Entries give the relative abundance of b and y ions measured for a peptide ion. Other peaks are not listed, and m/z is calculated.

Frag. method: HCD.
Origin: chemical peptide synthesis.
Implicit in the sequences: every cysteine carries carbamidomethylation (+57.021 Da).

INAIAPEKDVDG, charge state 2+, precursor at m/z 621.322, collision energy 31
• 191.066 120 y2
• 228.134 599 b2
• 299.171 999 b3
• 380.180 30 y7(2+)
• 412.255 120 b4
• 472.240 20 y9(2+)
• 476.759 20 b9(2+)
• 533.257 110 y5
• 583.806 20 b11(2+)
• 662.299 40 y6
• 759.352 719 y7
• 830.389 659 y8
• 943.473 140 y9
• 952.510 60 b9
• 1014.510 200 y10
• 1051.578 70 b10
• 1128.553 60 y11

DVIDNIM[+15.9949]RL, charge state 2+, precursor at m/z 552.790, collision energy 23
• 215.103 729 b2
• 288.203 160 y2
• 328.187 200 b3
• 435.238 290 y3
• 443.214 70 b4
• 445.742 939 y7(2+)
• 487.242 100 b8(2+)
• 495.276 20 y8(2+)
• 548.323 130 y4
• 557.257 50 b5
• 662.365 280 y5
• 670.341 70 b6
• 777.392 999 y6
• 817.376 30 b7
• 890.476 739 y7
• 973.477 20 b8

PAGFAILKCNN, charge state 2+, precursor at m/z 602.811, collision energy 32
• 133.061 389 y1
• 169.097 833 b2
• 226.119 999 b3
• 373.187 555 b4
• 407.134 389 y3
• 444.224 805 b5
• 535.229 721 y4
• 557.308 472 b6
• 648.313 805 y5
• 670.392 194 b7
• 761.397 305 y6
• 832.435 638 y7
• 1036.524 416 y9
• 1107.562 333 y10

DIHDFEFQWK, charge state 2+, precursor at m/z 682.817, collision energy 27
• 147.113 70 y1
• 229.118 20 b2
• 333.192 150 y2
• 366.177 210 b3
• 461.251 30 y3
• 481.204 100 b4
• 568.762 999 y8(2+)
• 608.319 70 y4
• 625.304 140 y9(2+)
• 628.273 40 b5
• 737.362 50 y5
• 757.315 70 b6
• 884.430 110 y6
• 904.384 40 b7
• 999.457 240 y7
• 1032.442 90 b8
• 1136.516 60 y8
• 1218.521 20 b9

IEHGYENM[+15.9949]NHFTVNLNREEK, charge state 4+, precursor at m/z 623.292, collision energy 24
• 147.113 122 y1
• 243.134 366 b2
• 276.155 390 y2
• 380.193 341 b3
• 437.214 49 b4
• 462.909 49 y11(3+)
• 551.796 73 y9(2+)
• 587.949 97 y14(3+)
• 600.278 24 b5
• 621.254 122 b10(2+)
• 625.330 292 y10(2+)
• 630.964 97 y15(3+)
• 675.342 73 y5
• 685.318 171 y16(3+)
• 693.860 73 y11(2+)
• 694.788 49 b11(2+)
• 695.990 24 b17(3+)
• 704.325 950 y17(3+)
• 739.004 658 b18(3+)
• 745.312 73 b12(2+)
• 750.012 999 y18(3+)
• 750.881 49 y12(2+)
• 782.019 244 b19(3+)
• 788.426 24 y6
• 793.026 49 y19(3+)
• 794.846 49 b13(2+)
• 843.363 49 b7
• 851.868 73 b14(2+)
• 881.420 49 y14(2+)
• 902.469 24 y7
• 945.942 24 y15(2+)

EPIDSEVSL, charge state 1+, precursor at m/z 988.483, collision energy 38
• 132.102 143 y1
• 219.134 785 y2
• 227.103 785 b2
• 340.187 250 b3
• 455.214 285 b4
• 542.246 999 b5
• 671.288 321 b6

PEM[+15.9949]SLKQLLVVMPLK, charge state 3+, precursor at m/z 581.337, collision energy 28
• 147.113 210 y1
• 227.103 230 b2
• 260.197 40 y2
• 294.183 30 y5(2+)
• 343.717 30 y6(2+)
• 357.250 579 y3
• 374.138 160 b3
• 400.259 40 y7(2+)
• 415.707 220 b7(2+)
• 461.170 90 b4
• 472.250 450 b8(2+)
• 488.290 290 y4
• 528.792 270 b9(2+)
• 574.254 330 b5
• 578.326 260 b10(2+)
• 584.878 40 y10(2+)
• 587.359 659 y5
• 627.860 170 b11(2+)
• 684.936 70 y12(2+)
• 686.427 999 y6
• 693.380 70 b12(2+)
• 702.349 230 b6
• 741.907 20 b13(2+)
• 758.454 300 y13(2+)
• 799.511 659 y7
• 822.975 210 y14(2+)
• 830.408 100 b7
• 912.595 290 y8
• 943.492 110 b8
• 1040.654 60 y9
• 1056.576 60 b9
• 1155.644 20 b10
• 1254.713 30 b11

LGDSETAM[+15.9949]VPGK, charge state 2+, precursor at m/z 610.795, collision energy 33
• 147.113 60 y1
• 171.113 150 b2
• 204.134 130 y2
• 286.140 160 b3
• 301.187 999 y3
• 373.172 20 b4
• 400.255 130 y4
• 502.214 20 b5
• 547.291 70 y5
• 618.328 140 y6
• 674.299 10 b7
• 719.376 260 y7
• 821.335 20 b8
• 848.418 90 y8
• 935.450 90 y9
• 1050.477 50 y10
• 1107.499 110 y11

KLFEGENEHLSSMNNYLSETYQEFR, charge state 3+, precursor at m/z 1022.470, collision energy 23
• 542.757 143 b9(2+)
• 599.299 285 b10(2+)
• 642.815 285 b11(2+)
• 751.851 143 b13(2+)
• 808.872 428 b14(2+)
• 843.400 285 y6
• 865.894 571 b15(2+)
• 947.447 999 b8
• 972.442 143 y7
• 1003.967 856 b17(2+)
• 1047.484 285 b18(2+)
• 1059.474 856 y8
• 1112.005 143 b19(2+)
• 1172.558 428 y9
• 1412.611 143 y23(2+)

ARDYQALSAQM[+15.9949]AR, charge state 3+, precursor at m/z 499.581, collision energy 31
• 175.119 50 y1
• 246.156 70 y2
• 261.129 50 y4(2+)
• 296.647 60 y5(2+)
• 317.651 170 b5(2+)
• 340.163 70 y6(2+)
• 343.172 30 b3
• 353.169 120 b6(2+)
• 393.191 120 y3
• 396.705 40 y7(2+)
• 409.711 30 b7(2+)
• 453.227 50 b8(2+)
• 506.236 100 b4
• 521.250 330 y4
• 592.287 240 y5
• 634.294 370 b5
• 635.298 120 y11(2+)
• 679.319 889 y6
• 705.331 999 b6
• 792.403 140 y7
• 818.416 150 b7
• 863.440 50 y8
• 905.448 30 b8

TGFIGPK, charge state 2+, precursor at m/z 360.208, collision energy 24
• 147.113 30 y1
• 159.076 290 b2
• 244.166 140 y2
• 281.173 50 y5(2+)
• 301.187 529 y3
• 306.145 160 b3
• 309.684 10 y6(2+)
• 414.271 390 y4
• 561.340 589 y5
• 618.361 999 y6

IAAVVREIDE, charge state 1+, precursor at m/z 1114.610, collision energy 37
• 185.128 470 b2
• 256.166 999 b3
• 263.087 40 y2
• 355.234 400 b4
• 454.302 70 b5
• 610.404 190 b6
• 661.315 60 y5
• 739.446 140 b7
• 760.384 40 y6
• 852.530 50 b8
• 859.452 20 y7
• 930.489 10 y8
• 967.557 450 b9
• 1001.526 20 y9

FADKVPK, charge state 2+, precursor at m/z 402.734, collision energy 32
• 147.113 160 y1
• 219.113 120 b2
• 244.166 999 y2
• 329.200 60 y6(2+)
• 334.140 50 b3
• 343.234 110 y3
• 462.235 50 b4
• 471.329 70 y4
• 561.303 160 b5
• 586.356 260 y5
• 657.393 320 y6

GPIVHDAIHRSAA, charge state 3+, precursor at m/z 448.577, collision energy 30
• 155.081 450 b2
• 268.166 130 b3
• 271.146 130 y5(2+)
• 327.688 30 y6(2+)
• 345.682 10 b7(2+)
• 363.206 40 y7(2+)
• 404.225 120 y4
• 420.720 100 y8(2+)
• 489.249 999 y9(2+)
• 504.293 20 b5
• 538.783 589 y10(2+)
• 541.284 400 y5
• 595.325 400 y11(2+)
• 619.320 30 b6
• 643.852 30 y12(2+)
• 654.368 130 y6
• 690.357 60 b7
• 725.405 190 y7
• 803.441 20 b8
• 840.432 360 y8
• 977.491 60 y9